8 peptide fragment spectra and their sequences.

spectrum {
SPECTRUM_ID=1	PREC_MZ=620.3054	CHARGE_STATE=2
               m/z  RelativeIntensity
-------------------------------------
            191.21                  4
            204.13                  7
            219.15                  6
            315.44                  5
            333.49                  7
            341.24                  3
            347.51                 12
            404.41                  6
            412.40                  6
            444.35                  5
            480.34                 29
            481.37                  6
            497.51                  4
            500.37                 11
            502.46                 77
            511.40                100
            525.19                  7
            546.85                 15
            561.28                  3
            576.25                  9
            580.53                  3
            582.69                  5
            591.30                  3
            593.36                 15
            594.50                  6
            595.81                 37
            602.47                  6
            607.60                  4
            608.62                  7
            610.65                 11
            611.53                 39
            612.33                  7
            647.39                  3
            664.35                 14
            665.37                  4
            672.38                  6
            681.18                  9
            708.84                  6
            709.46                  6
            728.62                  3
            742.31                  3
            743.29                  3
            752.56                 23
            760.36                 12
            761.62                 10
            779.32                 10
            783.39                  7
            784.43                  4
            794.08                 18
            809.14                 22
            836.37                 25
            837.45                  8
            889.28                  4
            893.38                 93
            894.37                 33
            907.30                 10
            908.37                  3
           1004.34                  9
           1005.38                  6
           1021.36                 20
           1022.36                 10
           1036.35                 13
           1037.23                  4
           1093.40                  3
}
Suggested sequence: FAQGGDALFEGK (very high, 99%)
Monoisotopic mass: 1238.5932 Da; Backbone bonds with an ion: 11 of 11; Measured neutral mass: 1238.596 Da
Assigned peaks: 191.21 [a(2)] | 204.13 [y(2)] | 219.15 [b(2)] | 480.34 [y(4)] | 481.37 [y(4) 13C] | 502.46 [y(10)-H2O²⁺] | 511.40 [y(10)²⁺] | 546.85 [y(11)²⁺] | 576.25 [b(6)] | 593.36 [y(5)] | 594.50 [y(5) 13C] | 611.53 [precursor-H2O²⁺] | 664.35 [y(6)] | 665.37 [y(6) 13C] | 742.31 [b(8)-H2O] | 760.36 [b(8)] | 779.32 [y(7)] | 836.37 [y(8)] | 837.45 [y(8) 13C] | 889.28 [b(9)-H2O] | 893.38 [y(9)] | 894.37 [y(9) 13C] | 907.30 [b(9)] | 908.37 [b(9) 13C] | 1004.34 [y(10)-NH3] | 1005.38 [y(10)-NH3 13C] | 1021.36 [y(10)] | 1022.36 [y(10) 13C] | 1036.35 [b(10)] | 1037.23 [b(10) 13C] | 1093.40 [b(11)]

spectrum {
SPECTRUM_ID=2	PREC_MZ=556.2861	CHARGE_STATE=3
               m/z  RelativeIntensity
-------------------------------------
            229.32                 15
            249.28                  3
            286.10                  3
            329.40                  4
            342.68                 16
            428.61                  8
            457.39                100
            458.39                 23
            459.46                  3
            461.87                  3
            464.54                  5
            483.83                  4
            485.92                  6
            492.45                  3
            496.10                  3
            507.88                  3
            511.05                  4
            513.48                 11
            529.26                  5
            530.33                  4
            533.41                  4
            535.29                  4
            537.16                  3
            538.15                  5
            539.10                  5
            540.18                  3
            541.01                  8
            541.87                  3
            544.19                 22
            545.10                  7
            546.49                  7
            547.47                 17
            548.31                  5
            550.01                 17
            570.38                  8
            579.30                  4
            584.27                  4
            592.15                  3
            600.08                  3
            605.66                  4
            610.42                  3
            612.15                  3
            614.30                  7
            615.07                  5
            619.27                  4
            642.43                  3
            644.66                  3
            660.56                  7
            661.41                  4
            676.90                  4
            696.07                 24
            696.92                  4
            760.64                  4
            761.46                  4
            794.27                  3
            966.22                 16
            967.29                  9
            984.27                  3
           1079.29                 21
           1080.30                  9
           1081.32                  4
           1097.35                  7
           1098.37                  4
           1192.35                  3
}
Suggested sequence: EFYEKDGDLLPGRK (very high, 99%)
Monoisotopic mass: 1665.8362 Da; Backbone bonds with an ion: 9 of 13; Measured neutral mass: 1665.836 Da
Assigned peaks: 229.32 [y(4)²⁺] | 342.68 [y(6)²⁺] | 428.61 [y(8)²⁺] | 457.39 [y(4)] | 458.39 [y(4) 13C] | 485.92 [y(9)²⁺] | 513.48 [y(13)³⁺] | 550.01 [y(10)²⁺] | 570.38 [y(5)] | 614.30 [y(11)²⁺] | 696.07 [y(12)²⁺] | 984.27 [b(8)] | 1097.35 [b(9)] | 1098.37 [b(9) 13C]

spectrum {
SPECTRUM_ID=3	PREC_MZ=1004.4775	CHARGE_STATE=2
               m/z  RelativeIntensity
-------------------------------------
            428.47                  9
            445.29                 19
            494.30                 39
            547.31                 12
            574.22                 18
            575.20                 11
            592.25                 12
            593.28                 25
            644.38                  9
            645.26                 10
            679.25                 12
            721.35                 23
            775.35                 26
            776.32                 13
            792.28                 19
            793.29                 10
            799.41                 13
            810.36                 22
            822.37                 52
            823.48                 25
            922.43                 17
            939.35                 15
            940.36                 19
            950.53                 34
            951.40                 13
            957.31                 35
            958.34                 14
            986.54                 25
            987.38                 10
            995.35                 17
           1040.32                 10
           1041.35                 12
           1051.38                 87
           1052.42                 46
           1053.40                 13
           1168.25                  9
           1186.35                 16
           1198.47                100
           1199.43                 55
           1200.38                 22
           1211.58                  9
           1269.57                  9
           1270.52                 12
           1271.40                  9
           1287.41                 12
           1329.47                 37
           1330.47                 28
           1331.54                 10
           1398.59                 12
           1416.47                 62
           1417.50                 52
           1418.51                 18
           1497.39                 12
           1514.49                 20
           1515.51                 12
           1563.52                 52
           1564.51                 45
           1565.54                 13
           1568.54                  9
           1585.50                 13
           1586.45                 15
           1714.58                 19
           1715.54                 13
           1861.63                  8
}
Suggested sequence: SGSNVFSMFTQTQVAEFK (very high, 99%)
Monoisotopic mass: 2006.9408 Da; Backbone bonds with an ion: 13 of 17; Measured neutral mass: 2006.940 Da
Assigned peaks: 445.29 [b(5)] | 494.30 [y(4)] | 574.22 [b(6)-H2O] | 592.25 [b(6)] | 593.28 [y(5)] | 679.25 [b(7)] | 721.35 [y(6)] | 792.28 [b(8)-H2O] | 810.36 [b(8)] | 822.37 [y(7)] | 823.48 [y(7) 13C] | 939.35 [b(9)-H2O] | 940.36 [b(9)-NH3] | 950.53 [y(8)] | 951.40 [y(8) 13C] | 957.31 [b(9)] | 958.34 [b(9) 13C] | 995.35 [precursor-H2O²⁺] | 1040.32 [b(10)-H2O] | 1041.35 [b(10)-NH3] | 1051.38 [y(9)] | 1052.42 [y(9) 13C] | 1186.35 [b(11)] | 1198.47 [y(10)] | 1199.43 [y(10) 13C] | 1269.57 [b(12)-H2O] | 1270.52 [b(12)-NH3] | 1271.40 [b(12)-NH3 13C] | 1287.41 [b(12)] | 1329.47 [y(11)] | 1330.47 [y(11) 13C] | 1398.59 [b(13)-NH3 or y(12)-H2O] | 1416.47 [y(12)] | 1417.50 [y(12) 13C] | 1514.49 [b(14)] | 1515.51 [b(14) 13C] | 1563.52 [y(13)] | 1564.51 [y(13) 13C] | 1568.54 [b(15)-NH3] | 1585.50 [b(15)] | 1586.45 [b(15) 13C] | 1714.58 [b(16)] | 1715.54 [b(16) 13C] | 1861.63 [b(17)]

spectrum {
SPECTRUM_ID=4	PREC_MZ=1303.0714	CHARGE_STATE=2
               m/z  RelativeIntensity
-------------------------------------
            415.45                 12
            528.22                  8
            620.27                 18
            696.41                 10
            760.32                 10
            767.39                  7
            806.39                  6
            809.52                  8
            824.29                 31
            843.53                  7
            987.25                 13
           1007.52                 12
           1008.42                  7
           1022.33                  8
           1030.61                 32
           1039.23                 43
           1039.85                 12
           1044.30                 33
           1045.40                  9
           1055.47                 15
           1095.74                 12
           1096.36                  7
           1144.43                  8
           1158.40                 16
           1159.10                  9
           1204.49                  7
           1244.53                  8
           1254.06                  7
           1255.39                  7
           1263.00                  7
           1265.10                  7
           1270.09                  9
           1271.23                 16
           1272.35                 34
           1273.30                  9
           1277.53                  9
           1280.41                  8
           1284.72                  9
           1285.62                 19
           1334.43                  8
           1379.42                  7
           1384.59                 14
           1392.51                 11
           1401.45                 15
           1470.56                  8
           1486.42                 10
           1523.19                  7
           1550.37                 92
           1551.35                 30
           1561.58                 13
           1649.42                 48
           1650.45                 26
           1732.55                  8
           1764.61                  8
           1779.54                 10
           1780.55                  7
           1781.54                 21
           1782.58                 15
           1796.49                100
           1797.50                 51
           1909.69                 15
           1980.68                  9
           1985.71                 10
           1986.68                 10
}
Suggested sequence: LWDIPAIFVC[Methylthio]ENNGYGM[Oxidation]GTSAER (high, 90%)
Monoisotopic mass: 2604.1447 Da; Backbone bonds with an ion: 15 of 22; Measured neutral mass: 2604.128 Da
Assigned peaks: 528.22 [b(4)] | 620.27 [y(6)] | 696.41 [b(6)] | 767.39 [y(7)] | 806.39 [y(8)-H2O] | 809.52 [b(7)] | 824.29 [y(8)] | 987.25 [y(9)] | 1030.61 [y(19)-H2O²⁺] | 1039.23 [y(19)²⁺] | 1044.30 [y(10)] | 1045.40 [y(10) 13C] | 1055.47 [b(9)] | 1095.74 [y(20)²⁺] | 1144.43 [y(21)-H2O²⁺] | 1158.40 [y(11)] | 1204.49 [b(10)] | 1255.39 [y(12)-NH3] | 1272.35 [y(12)] | 1273.30 [y(12) 13C] | 1401.45 [y(13)] | 1550.37 [y(14)] | 1551.35 [y(14) 13C] | 1561.58 [b(13)] | 1649.42 [y(15)] | 1650.45 [y(15) 13C] | 1764.61 [b(15)-NH3] | 1779.54 [y(16)-NH3] | 1780.55 [y(16)-NH3 13C] | 1781.54 [b(15)] | 1782.58 [b(15) 13C] | 1796.49 [y(16)] | 1797.50 [y(16) 13C] | 1909.69 [y(17)] | 1980.68 [y(18)] | 1985.71 [b(17)] | 1986.68 [b(17) 13C]

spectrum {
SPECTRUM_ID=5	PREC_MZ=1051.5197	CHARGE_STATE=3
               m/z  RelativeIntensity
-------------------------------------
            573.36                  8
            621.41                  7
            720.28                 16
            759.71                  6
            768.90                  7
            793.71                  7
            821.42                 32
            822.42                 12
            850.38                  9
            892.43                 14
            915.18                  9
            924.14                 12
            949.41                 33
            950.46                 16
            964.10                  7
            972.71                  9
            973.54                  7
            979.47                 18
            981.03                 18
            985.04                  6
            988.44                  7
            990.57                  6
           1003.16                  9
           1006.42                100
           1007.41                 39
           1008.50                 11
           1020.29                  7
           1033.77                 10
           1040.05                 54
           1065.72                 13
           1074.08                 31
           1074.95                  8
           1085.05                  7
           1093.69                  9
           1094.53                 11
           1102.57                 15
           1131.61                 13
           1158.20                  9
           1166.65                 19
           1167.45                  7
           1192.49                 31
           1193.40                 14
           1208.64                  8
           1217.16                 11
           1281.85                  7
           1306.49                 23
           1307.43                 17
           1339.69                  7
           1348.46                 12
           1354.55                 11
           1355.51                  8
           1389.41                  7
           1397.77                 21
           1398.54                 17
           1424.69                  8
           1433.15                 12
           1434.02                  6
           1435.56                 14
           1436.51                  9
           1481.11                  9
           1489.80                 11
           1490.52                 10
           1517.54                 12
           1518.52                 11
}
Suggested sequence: ISPFVAHNFNNLYSLENWGGATFDVALR (very high, 99%)
Monoisotopic mass: 3151.5516 Da; Backbone bonds with an ion: 16 of 27; Measured neutral mass: 3151.537 Da
Assigned peaks: 573.36 [y(5)] | 621.41 [b(11)²⁺] | 720.28 [y(6)] | 793.71 [b(14)-H2O²⁺] | 821.42 [y(7)] | 822.42 [y(7) 13C] | 850.38 [b(15)-H2O²⁺] | 892.43 [y(8)] | 924.14 [b(16)²⁺] | 949.41 [y(9)] | 950.46 [y(9) 13C] | 981.03 [b(17)²⁺] | 985.04 [y(26)³⁺] | 988.44 [y(10)-H2O] | 1006.42 [y(10)] | 1007.41 [y(10) 13C] | 1074.08 [b(18)²⁺] | 1102.57 [b(19)²⁺] | 1166.65 [b(21)²⁺] | 1192.49 [y(11)] | 1193.40 [y(11) 13C] | 1217.16 [b(22)²⁺] | 1306.49 [y(12)] | 1307.43 [y(12) 13C] | 1348.46 [b(24)²⁺] | 1354.55 [b(12) or y(24)²⁺] | 1397.77 [b(25)²⁺] | 1433.15 [b(26)²⁺] | 1435.56 [y(13)] | 1436.51 [y(13) 13C] | 1489.80 [b(27)²⁺] | 1517.54 [b(13)] | 1518.52 [b(13) 13C]

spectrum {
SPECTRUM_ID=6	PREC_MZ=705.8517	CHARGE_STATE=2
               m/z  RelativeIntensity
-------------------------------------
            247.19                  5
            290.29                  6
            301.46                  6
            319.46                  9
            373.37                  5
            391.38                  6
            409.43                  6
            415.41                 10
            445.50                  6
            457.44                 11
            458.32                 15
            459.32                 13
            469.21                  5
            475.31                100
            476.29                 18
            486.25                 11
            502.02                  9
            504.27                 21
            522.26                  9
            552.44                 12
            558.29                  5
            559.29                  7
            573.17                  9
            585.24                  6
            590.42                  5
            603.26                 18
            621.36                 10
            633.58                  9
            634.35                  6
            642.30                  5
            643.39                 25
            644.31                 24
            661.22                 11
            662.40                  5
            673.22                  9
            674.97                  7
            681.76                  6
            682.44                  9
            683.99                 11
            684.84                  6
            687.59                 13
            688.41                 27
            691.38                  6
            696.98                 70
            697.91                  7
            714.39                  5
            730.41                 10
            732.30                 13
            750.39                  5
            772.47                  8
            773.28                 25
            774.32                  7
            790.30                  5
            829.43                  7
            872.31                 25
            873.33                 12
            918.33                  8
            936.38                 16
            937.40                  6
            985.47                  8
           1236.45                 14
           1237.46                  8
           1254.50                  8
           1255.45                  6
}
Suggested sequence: GSYTLVEADGSRR (very high, 99%)
Monoisotopic mass: 1409.6899 Da; Backbone bonds with an ion: 8 of 12; Measured neutral mass: 1409.689 Da
Assigned peaks: 475.31 [y(4)] | 476.29 [y(4) 13C] | 502.02 [y(9)²⁺] | 504.27 [b(5)-H2O] | 522.26 [b(5)] | 552.44 [y(10)²⁺] | 573.17 [y(5)-NH3] | 590.42 [y(5)] | 603.26 [b(6)-H2O] | 621.36 [b(6)] | 661.22 [y(6)] | 662.40 [y(6) 13C] | 696.98 [precursor-H2O²⁺] | 732.30 [b(7)-H2O] | 750.39 [b(7)] | 772.47 [y(7)-H2O] | 773.28 [y(7)-NH3] | 774.32 [y(7)-NH3 13C] | 790.30 [y(7)] | 872.31 [y(8)-NH3] | 873.33 [y(8)-NH3 13C] | 918.33 [b(9)-H2O] | 936.38 [b(9)] | 937.40 [b(9) 13C] | 985.47 [y(9)-NH3] | 1236.45 [b(12)] | 1237.46 [b(12) 13C]

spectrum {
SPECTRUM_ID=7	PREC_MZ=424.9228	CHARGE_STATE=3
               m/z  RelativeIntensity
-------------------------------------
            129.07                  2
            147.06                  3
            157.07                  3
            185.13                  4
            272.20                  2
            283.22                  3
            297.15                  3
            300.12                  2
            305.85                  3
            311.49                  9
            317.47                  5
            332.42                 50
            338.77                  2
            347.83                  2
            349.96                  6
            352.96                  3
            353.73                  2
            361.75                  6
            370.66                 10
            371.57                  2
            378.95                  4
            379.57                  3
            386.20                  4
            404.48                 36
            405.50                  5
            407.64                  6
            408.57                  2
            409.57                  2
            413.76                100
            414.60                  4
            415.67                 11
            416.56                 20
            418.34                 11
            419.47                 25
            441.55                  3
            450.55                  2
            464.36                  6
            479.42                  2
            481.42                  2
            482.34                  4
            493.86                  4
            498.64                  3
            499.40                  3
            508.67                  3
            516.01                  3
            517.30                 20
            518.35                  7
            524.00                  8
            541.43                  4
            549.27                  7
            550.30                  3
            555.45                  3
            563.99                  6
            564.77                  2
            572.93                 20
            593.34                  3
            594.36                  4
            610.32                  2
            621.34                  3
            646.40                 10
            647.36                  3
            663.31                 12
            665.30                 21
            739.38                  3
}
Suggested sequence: KKLEQELSGLK (very high, 99%)
Monoisotopic mass: 1271.7449 Da; Backbone bonds with an ion: 5 of 10; Measured neutral mass: 1271.747 Da
Assigned peaks: 317.47 [y(3)] | 404.48 [y(4)] | 405.50 [y(4) 13C] | 517.30 [y(5)] | 518.35 [y(5) 13C] | 572.93 [y(10)²⁺] | 646.40 [y(6)] | 647.36 [y(6) 13C]

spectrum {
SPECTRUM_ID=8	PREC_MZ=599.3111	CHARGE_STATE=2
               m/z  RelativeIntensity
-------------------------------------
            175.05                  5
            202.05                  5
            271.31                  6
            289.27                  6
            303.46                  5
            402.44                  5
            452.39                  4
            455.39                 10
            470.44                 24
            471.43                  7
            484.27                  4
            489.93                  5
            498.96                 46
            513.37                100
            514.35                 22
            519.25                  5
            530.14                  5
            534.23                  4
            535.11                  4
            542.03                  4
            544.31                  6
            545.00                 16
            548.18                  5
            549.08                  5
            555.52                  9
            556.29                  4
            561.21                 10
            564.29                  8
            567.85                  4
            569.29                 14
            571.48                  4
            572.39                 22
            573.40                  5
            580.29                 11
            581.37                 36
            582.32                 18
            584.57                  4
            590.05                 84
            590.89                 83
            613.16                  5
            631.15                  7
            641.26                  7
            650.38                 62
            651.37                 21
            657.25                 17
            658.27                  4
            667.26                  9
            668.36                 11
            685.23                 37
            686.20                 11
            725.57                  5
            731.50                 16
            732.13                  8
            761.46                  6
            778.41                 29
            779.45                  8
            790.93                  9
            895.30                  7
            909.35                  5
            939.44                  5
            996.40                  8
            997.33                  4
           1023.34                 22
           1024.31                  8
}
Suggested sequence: SNSMQHPIKR (very high, 99%)
Monoisotopic mass: 1196.6084 Da; Backbone bonds with an ion: 7 of 9; Measured neutral mass: 1196.608 Da
Assigned peaks: 175.05 [y(1)] | 202.05 [b(2)] | 455.39 [y(7)²⁺] | 498.96 [y(8)²⁺] | 513.37 [y(4)] | 514.35 [y(4) 13C] | 530.14 [b(5)-H2O] | 548.18 [b(5)] | 590.05 [precursor-H2O²⁺] | 650.38 [y(5)] | 651.37 [y(5) 13C] | 657.25 [a(6)] | 667.26 [b(6)-H2O] | 685.23 [b(6)] | 686.20 [b(6) 13C] | 761.46 [y(6)-NH3] | 778.41 [y(6)] | 779.45 [y(6) 13C] | 895.30 [b(8)] | 996.40 [y(8)] | 997.33 [y(8) 13C] | 1023.34 [b(9)] | 1024.31 [b(9) 13C]

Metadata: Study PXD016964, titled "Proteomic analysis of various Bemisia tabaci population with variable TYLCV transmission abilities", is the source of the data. The sample was taken from Bemisia tabaci. Experimental condition: material: whole adult insects; medium: cotton seedlings. Protein cleavage by trypsin. Mass spectrometer used: LTQ Orbitrap Velos. The fragment scans are low resolution (about ±0.5 m/z).